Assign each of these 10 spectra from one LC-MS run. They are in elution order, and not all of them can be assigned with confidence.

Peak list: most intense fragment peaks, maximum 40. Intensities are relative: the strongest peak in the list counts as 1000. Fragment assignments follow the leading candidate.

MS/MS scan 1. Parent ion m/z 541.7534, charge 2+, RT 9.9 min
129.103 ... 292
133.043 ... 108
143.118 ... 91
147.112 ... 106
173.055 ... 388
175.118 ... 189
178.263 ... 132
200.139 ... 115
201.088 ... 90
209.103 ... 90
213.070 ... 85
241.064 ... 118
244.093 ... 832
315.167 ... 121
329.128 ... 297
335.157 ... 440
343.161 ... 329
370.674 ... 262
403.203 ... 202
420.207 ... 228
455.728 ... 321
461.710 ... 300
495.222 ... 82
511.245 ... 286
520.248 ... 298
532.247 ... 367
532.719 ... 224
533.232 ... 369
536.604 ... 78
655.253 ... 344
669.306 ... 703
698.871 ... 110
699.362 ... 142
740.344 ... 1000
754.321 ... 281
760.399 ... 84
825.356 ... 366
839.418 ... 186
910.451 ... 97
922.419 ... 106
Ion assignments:
175.118: y1
403.203: y3
532.247: y4
669.306: y5
335.157: y5^2
740.344: y6
370.674: y6^2
839.418: y7
420.207: y7^2
910.451: y8
455.728: y8^2
173.055: b1
244.093: b2
343.161: b3
315.167: a3
209.103: int. AH
Best hit: (+43.01)-EAVAHENNR
Posterior probability: 90%
Not ruled out: n/a

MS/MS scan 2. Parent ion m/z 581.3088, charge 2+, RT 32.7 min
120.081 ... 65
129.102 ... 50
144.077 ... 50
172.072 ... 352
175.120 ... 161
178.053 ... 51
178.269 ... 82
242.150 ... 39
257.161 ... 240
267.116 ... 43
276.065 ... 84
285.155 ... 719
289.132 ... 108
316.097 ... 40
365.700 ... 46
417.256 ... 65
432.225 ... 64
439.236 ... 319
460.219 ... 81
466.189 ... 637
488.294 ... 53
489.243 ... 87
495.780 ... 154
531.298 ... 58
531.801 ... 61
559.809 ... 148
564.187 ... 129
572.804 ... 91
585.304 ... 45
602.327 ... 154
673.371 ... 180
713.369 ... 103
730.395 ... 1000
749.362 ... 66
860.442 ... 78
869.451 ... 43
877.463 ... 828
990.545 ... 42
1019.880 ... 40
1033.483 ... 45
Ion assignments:
417.256: y3
488.294: y4
602.327: y5
673.371: y6
730.395: y7
365.700: y7^2
877.463: y8
439.236: y8^2
990.545: y9
495.780: y9^2
531.298: y10^2
172.072: b2
285.155: b3
432.225: b4
489.243: b5
129.102: y1-18
585.304: y5-17
713.369: y7-17
860.442: y8-17
144.077: a2
257.161: a3
572.804: prec-17^2
120.081: imm(F)
531.801: y10^2 iso1
Best hit: (+43.01)-GALFGANANRK
Posterior probability: 90%
Not ruled out: n/a

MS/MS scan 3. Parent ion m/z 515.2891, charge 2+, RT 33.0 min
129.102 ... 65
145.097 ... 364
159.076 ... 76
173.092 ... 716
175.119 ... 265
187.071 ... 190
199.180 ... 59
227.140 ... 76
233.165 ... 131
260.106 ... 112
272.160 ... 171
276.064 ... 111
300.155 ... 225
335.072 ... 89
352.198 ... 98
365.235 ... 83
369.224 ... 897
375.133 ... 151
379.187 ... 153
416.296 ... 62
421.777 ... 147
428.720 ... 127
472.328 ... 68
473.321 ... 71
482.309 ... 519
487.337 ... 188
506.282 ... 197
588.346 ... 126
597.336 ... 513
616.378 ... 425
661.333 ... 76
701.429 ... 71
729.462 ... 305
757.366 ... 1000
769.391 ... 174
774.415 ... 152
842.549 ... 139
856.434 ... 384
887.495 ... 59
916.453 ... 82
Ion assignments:
661.333: y5
774.415: y6
887.495: y7
129.102: y1-18
227.140: y2-17
769.391: b6-17
506.282: prec-18^2
Best hit: (+43.01)-VIIEC(+57.02)KPK
Posterior probability: 40%
Not ruled out: n/a

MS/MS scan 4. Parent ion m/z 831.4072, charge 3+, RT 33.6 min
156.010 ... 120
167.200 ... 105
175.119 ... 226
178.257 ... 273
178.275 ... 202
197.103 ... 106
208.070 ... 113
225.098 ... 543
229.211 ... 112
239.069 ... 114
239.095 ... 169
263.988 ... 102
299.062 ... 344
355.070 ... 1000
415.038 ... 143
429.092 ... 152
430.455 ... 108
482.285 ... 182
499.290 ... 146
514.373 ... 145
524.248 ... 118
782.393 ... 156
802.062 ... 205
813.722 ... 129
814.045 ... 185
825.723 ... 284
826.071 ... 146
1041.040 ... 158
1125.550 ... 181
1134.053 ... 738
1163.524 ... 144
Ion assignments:
175.119: y1
482.285: y4
782.393: y7
1125.550: y10
1041.040: y18^2
1134.053: y20^2
802.062: y21^3
225.098: b2
524.248: b5
197.103: a2
Best hit: SHGELSEERDILSQQQGDHVAR picked at isotope +1
Posterior probability: 90%
Not ruled out: n/a

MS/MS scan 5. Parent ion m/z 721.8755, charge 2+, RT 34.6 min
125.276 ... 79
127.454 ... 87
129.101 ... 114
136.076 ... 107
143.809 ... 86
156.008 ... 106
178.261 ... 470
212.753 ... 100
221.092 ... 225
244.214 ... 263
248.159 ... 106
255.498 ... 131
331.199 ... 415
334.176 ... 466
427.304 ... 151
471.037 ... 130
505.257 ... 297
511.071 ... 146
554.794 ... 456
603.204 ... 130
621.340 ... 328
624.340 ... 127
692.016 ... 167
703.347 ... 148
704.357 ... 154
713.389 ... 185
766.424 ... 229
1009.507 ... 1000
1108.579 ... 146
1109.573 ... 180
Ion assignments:
766.424: y7
1009.507: y10
505.257: y10^2
1108.579: y11
554.794: y11^2
221.092: b2
334.176: b3
331.199: int. KTT
136.076: imm(Y)
1109.573: y11 iso1
Best hit: YGLVGGEGGKTTFR picked at isotope +1
Posterior probability: 85%
Not ruled out: n/a

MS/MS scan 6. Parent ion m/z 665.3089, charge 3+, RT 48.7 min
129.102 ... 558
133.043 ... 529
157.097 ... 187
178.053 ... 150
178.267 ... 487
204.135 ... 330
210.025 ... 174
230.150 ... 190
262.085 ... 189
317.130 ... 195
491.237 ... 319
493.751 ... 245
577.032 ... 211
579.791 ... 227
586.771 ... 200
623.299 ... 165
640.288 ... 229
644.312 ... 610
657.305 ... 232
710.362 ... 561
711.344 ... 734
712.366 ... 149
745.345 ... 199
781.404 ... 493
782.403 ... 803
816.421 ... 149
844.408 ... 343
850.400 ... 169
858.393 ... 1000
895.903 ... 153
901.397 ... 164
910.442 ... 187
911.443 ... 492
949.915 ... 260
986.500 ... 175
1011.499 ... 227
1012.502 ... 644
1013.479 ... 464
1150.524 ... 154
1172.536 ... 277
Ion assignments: nothing assigned
Best hit: unidentified

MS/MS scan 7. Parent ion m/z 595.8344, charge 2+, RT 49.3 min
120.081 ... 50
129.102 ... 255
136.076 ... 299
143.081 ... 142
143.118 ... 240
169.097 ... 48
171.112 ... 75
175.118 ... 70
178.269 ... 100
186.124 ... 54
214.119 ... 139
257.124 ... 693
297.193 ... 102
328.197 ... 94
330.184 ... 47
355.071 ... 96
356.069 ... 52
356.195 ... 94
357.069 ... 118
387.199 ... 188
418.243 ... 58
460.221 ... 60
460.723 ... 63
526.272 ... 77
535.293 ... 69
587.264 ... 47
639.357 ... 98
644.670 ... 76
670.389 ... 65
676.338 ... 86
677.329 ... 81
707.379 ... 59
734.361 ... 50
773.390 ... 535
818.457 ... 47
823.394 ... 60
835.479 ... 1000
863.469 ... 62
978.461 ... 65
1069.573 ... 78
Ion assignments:
526.272: y6
639.357: y7
835.479: y9
418.243: y9^2
143.081: b1
257.124: b2
356.195: b3
129.102: y1-18
186.124: y2-18
818.457: y9-17
535.293: b5-17
328.197: a3
143.118: int. IG-28
171.112: int. IG
214.119: int. NV
Best hit: (+43.01)-VNVPVIGGHAGK
Posterior probability: 35%
Not ruled out: n/a

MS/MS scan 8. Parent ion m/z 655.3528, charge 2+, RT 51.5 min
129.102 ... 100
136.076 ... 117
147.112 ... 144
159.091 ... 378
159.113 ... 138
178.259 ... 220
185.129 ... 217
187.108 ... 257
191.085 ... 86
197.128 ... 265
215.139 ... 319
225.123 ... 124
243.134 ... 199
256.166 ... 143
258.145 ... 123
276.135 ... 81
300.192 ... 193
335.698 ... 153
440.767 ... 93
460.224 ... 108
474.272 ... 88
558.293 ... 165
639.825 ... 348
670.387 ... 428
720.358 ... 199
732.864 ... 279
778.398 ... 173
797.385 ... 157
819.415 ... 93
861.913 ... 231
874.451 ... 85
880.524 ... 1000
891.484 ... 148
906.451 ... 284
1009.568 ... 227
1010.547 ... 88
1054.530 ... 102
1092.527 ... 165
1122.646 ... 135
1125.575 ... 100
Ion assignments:
460.224: y4
778.398: y6
891.484: y7
1054.530: y8
1125.575: y9
185.129: b2
256.166: b3
874.451: y7-17
136.076: imm(Y)
Best hit: IAAYLFK(+43.01)GNNR
Posterior probability: 40%
Not ruled out: n/a

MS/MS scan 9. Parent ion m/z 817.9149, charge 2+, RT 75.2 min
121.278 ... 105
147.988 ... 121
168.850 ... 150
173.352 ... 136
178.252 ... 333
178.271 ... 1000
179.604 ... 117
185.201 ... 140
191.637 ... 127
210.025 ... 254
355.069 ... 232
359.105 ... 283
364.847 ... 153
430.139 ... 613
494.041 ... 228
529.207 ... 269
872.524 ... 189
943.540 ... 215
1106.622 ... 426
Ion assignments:
872.524: y9
1106.622: y11
359.105: b3
430.139: b4
529.207: b5
Best hit: C(+57.02)SQ(-17.03)AVYAAEKVIGAGK
Posterior probability: 40%
Not ruled out: n/a

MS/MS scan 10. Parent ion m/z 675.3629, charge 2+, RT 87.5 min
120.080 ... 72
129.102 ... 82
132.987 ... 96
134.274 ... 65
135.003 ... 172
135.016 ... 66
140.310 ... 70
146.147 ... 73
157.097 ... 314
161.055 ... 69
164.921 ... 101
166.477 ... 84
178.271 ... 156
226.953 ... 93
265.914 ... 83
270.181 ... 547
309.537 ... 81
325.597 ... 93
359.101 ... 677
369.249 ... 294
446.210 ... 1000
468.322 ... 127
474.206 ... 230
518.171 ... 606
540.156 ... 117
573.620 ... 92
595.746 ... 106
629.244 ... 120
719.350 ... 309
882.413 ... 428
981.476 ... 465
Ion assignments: nothing assigned
Best hit: unknown

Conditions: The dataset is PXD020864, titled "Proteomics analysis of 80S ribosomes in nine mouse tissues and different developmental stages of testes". Source organism: Mus musculus. The study profiles the protein composition of 80S monosomes purified from nine adult mouse tissues to look for tissue-specific ribosome heterogeneity. It also profiles testes at 1, 2, 3 and 4 weeks after birth to follow ribosome composition during testis development. Experimental condition: material: brain; time: adult; extract: 80S ribosome (monosome) proteins. Proteins were subjected to digestion with trypsin. The fragmentation method was HCD, and the measurements were made on Orbitrap Fusion Lumos.